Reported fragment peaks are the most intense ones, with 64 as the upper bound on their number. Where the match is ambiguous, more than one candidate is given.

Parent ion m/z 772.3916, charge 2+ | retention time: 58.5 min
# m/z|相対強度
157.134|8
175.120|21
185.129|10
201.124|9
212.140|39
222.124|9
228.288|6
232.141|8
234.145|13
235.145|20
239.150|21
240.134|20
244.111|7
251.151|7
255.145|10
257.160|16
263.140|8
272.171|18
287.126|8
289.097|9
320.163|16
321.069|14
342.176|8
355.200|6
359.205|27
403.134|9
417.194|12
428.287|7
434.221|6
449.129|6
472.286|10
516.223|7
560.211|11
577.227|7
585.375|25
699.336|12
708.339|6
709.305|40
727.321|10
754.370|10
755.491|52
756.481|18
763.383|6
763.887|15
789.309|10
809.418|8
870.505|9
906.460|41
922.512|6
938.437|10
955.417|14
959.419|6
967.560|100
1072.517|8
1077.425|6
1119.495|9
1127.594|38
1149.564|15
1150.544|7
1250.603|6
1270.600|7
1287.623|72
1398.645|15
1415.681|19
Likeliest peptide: KQC(+57.02)C(+57.02)PDGIIISPR (99%)
Modifications: carbamidomethylation on C3 and carbamidomethylation on C4 | Theoretical neutral mass: 1542.7647 Da | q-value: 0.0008 | Neutral mass: 1542.769 Da | Residues the ladder does not order: G7-I8
Assignments: [(175.120, "y1"), (201.124, "internal IS"), (239.150, "b2-H2O"), (240.134, "b2-NH3"), (255.145, "y2-NH3"), (257.160, "b2"), (272.171, "y2"), (289.097, "internal QC(+57.02)"), (321.069, "internal C(+57.02)C(+57.02)"), (342.176, "y3-NH3"), (359.205, "y3"), (417.194, "b3"), (449.129, "internal QC(+57.02)C(+57.02)"), (472.286, "y4"), (577.227, "b4"), (585.375, "y5"), (699.336, "y12-H2O^2+"), (708.339, "y12^2+"), (755.491, "y7"), (763.383, "precursor-H2O^2+"), (763.887, "precursor-NH3^2+"), (789.309, "b6"), (870.505, "y8"), (959.419, "b8"), (967.560, "y9"), (1127.594, "y10"), (1270.600, "y11-NH3"), (1287.623, "y11"), (1398.645, "y12-NH3"), (1415.681, "y12")]

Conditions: The analysed material came from Bombyx mori. The sample: material: whole animal; time: egg, freshly laid (white); stage: egg. Proteolysis was carried out with trypsin. Which instrument and fragmentation? Orbitrap Exploris 480 and HCD.